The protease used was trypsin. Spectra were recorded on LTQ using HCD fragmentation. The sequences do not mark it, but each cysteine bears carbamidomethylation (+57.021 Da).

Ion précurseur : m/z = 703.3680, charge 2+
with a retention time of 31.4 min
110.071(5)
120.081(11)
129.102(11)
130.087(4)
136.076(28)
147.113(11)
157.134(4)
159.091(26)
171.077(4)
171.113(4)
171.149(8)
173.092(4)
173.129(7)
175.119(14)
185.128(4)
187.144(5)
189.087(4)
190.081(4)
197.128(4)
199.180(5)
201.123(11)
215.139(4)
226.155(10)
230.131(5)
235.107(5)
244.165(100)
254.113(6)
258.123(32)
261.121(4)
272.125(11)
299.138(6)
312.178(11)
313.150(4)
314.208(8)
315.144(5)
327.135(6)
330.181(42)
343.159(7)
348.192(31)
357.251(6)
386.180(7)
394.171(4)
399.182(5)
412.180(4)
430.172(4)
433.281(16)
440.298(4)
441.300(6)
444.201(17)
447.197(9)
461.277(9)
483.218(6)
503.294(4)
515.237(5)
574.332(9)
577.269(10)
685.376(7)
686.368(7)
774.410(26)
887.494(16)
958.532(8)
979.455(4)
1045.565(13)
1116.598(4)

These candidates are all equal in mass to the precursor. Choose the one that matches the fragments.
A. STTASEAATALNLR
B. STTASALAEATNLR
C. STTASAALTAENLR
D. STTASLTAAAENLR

Candidate B, STTASALAEATNLR. Looking at matched b and y ions, we get 5 for A, 9 for B, 6 for C and 5 for D.

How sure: 99%
Interpreted peaks: 171.08 b2-H2O; 175.12 y1; 189.09 b2; 272.13 b3-H2O; 343.16 b4-H2O; 503.29 y4; 574.33 y5; 774.41 y7; 887.49 y8; 958.53 y9; 1045.57 y10; 1116.60 y11